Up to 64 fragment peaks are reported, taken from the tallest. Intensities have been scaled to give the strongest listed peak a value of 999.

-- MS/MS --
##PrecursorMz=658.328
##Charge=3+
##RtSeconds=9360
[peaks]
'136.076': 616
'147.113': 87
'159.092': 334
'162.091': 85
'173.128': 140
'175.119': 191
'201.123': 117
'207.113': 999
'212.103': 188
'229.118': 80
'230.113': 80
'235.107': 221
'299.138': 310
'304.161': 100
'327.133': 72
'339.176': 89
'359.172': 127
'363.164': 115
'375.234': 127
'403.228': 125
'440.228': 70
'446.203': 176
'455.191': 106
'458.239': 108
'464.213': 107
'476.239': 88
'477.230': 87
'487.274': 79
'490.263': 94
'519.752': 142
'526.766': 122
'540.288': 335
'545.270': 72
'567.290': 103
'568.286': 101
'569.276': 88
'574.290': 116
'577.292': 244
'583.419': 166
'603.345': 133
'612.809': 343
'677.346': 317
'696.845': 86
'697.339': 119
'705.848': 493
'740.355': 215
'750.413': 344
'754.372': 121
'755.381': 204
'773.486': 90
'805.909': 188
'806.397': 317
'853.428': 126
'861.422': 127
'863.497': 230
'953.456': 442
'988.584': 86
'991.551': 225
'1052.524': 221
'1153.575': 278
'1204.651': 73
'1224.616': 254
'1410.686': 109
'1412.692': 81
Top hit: SFQTVWATVFEHHVER (99%)
Modified residues: none
Molecular formula: C91H129N25O25
Theoretical neutral mass: 1971.9591 Da
Matched intensity: 66%
Backbone bonds with an ion: 14 of 15
Protein match: Uncharacterized protein KIAA1671 (KIAA1671, Q9BY89)
Protein positions: 606-621
Measured neutral mass: 1971.962 Da
Peak identities: a2 = 207.113, y11++ = 705.848, y7 = 953.456, y10++ = 612.809, y4 = 540.288, imm(W) = 159.092, y5 = 677.346, y6 = 806.397, y9 = 1153.575, y10 = 1224.616, y9++ = 577.292, b2 = 235.107, y8 = 1052.524, y12++ = 755.381, y1 = 175.119, y13++ = 805.909, internal QT-H2O = 212.103, b4-H2O = 446.203, internal TV-CO = 173.128, y14-NH3++ = 861.422, internal WAT = 359.172, y3 = 403.228, y8++ = 526.766, y11-NH3++ = 697.339, internal TV = 201.123, b3 = 363.164, y11 = 1410.686, internal TVWA = 458.239, b4 = 464.213, y9-H2O++ = 568.286, y2 = 304.161, y5++ = 339.176, y7++ = 477.230, y11-H2O++ = 696.845, internal VE = 229.118, internal QT = 230.113, b5-H2O = 545.270

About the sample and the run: The origin of the sample is Homo sapiens. Sample conditions: strain: LoVo. Digestion was done with trypsin. The experiment used HCD for fragmentation.